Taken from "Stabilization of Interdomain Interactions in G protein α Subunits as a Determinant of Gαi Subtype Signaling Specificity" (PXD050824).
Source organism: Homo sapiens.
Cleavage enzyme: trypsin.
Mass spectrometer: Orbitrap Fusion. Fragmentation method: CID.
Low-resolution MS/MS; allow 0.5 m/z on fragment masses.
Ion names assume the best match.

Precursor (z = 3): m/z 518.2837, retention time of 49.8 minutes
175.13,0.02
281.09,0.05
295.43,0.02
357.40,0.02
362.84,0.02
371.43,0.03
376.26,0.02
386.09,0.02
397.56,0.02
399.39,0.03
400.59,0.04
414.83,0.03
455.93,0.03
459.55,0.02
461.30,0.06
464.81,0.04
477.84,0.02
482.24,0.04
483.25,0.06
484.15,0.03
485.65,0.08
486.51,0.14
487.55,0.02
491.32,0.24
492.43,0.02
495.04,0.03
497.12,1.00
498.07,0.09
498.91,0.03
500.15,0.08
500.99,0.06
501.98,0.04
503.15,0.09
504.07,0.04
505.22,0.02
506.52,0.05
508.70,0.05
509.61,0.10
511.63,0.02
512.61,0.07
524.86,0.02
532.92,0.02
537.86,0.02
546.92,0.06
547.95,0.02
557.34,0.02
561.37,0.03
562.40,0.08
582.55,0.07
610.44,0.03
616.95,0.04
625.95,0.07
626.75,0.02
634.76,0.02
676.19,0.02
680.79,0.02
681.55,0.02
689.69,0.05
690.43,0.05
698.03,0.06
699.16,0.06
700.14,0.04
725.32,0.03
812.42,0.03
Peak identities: 461.30 y4 | 562.40 y5 +T | 725.32 y6 +Y | 812.42 y7 +S
Potential peptides:
1. [TMT6plex]-RLQNSYTASQR, secure
Modifications: a TMT 6/10/11-plex tag on the N-terminus
Formula: C62[13C]4H110N21[15N]O21
Error: -1.8 ppm
Bonds covered: 4 of 10
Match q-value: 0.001
Source protein: Tight junction-associated protein 1 (TJAP1, Q5JTD0)
Location: 97-107
Taxon: Homo sapiens
Measured neutral mass: 1551.829 Da